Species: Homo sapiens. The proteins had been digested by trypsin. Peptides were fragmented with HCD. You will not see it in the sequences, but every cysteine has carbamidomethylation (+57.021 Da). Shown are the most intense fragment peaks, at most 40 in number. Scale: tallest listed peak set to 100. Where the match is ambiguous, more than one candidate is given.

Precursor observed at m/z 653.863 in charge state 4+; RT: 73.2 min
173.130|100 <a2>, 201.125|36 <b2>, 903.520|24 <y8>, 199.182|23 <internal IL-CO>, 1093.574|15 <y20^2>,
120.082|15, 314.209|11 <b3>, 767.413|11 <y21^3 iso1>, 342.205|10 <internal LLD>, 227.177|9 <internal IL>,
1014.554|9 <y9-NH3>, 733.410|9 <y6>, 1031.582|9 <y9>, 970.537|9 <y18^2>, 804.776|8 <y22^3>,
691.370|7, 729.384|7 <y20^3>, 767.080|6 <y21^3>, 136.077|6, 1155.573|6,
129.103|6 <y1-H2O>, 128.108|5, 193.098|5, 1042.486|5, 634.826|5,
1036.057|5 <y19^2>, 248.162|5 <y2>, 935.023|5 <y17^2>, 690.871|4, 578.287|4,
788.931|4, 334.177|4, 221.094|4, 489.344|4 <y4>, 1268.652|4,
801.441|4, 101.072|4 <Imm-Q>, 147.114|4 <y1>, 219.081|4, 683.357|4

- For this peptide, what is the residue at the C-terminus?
  K (lysine).

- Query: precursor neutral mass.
  It comes to 2611.423 Da, via (m/z − 1.00728) × 4.

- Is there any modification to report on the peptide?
  No modifications to list.

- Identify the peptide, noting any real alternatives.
    SILLDMATRPAGQNLQGIEDKITK (confident, 99%)